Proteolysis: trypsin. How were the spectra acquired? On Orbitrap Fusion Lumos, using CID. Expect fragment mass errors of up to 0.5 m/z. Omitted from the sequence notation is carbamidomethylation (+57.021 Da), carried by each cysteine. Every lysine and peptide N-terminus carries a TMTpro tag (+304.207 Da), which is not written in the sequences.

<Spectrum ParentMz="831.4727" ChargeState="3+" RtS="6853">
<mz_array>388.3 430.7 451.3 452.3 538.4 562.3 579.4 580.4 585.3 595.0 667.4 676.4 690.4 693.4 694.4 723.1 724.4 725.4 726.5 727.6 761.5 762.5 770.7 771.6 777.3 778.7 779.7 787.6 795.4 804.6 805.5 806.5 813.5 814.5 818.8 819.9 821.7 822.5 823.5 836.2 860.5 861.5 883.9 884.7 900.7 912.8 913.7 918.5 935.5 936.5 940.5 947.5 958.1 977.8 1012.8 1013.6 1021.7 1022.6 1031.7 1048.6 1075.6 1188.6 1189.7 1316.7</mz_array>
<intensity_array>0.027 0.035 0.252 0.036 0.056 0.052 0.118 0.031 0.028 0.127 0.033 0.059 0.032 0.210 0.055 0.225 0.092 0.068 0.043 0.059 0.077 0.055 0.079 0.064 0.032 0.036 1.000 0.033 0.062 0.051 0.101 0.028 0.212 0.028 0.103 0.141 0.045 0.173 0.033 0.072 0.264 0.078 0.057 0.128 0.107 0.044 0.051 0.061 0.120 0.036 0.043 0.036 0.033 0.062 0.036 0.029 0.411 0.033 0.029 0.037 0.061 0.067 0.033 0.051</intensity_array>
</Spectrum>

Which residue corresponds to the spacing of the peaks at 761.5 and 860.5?
The observed gap, 99.0, agrees with the residue mass of valine (V), 99.1.

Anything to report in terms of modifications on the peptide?
No, none to report.

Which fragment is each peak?
y1+ 451.3; y1+ isotope 452.3; y2+ 579.4; y2+ isotope 580.4; b8++ 595.0; y3-NH3+ 676.4; b3+ 690.4; y3+ 693.4; y3+ isotope 694.4; b10++ 723.1; b4+ 761.5; b11++ 779.7; y4-NH3+ 805.5; y4-NH3+ isotope 806.5; y4+ 822.5; y4+ isotope 823.5; b5+ 860.5; b5+ isotope 861.5; b13++ 900.7; y5-NH3+ 918.5; y5+ 935.5; y5+ isotope 936.5; b6+ 947.5; b15++ 1021.7; y6+ 1048.6; b7+ 1075.6; b8+ 1188.6; b8+ isotope 1189.7; b9+ 1316.7

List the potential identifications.
EQQAVSQLQQLLENQK [firm]

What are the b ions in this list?
b3, b4, b5, b6, b7, b8, b9, b10, b11, b13 and b15.

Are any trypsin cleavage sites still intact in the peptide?
No site was missed.